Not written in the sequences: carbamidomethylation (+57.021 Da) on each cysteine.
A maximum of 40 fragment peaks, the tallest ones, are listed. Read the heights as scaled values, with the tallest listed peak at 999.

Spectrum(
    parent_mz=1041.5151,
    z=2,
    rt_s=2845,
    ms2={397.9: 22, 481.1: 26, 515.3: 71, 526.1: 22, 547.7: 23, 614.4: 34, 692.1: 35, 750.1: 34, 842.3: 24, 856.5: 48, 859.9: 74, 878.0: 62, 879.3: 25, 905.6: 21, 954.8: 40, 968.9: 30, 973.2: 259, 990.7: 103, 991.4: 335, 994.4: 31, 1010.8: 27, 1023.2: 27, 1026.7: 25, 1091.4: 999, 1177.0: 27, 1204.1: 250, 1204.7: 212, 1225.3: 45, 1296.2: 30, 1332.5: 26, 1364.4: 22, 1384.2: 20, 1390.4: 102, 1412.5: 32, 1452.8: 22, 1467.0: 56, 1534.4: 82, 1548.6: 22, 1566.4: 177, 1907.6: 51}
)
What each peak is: 750.1: y6, 879.3: y7, 994.4: y8, 1091.4: y9, 1204.7: y10, 1390.4: y11, 1534.4: y13, 692.1: b7, 878.0: b8, 991.4: b9, 1332.5: b12, 1907.6: b17, 973.2: b9-H2O
Candidates:
* AFDLTGSWLPDETM(ox)DVIR 0.90
Modified residues: oxidation on M14 | Elemental formula: C92H140N22O31S | Source protein: Isocitrate dehydrogenase [NADP] (C8U37_101225, A0A2T5IRE4) | Location: 67-84

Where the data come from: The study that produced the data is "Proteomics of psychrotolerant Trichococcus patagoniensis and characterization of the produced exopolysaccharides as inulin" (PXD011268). The sample was obtained from Trichococcus patagoniensis. The study examines cold adaptation in the psychrotolerant bacterium Trichococcus patagoniensis, which grows best at 30 °C but can grow below 0 °C and produces exopolysaccharide in the cold. Proteomes of cells grown at 0 °C and 30 °C were compared in quadruplicate cultures. Each sample was split into 4 gel slices, and the exopolysaccharide was characterised. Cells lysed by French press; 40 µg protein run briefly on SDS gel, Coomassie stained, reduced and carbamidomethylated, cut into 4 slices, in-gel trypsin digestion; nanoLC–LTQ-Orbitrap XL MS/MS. Sample conditions: strain: DSM 18806T; material: cells; treatment: growth at 30 °C; extract: French press lysate, in-gel tryptic digest; fraction: gel slice b. The protease used was trypsin. Ion dissociation was performed by CID. Expect fragment mass errors of up to 0.5 m/z.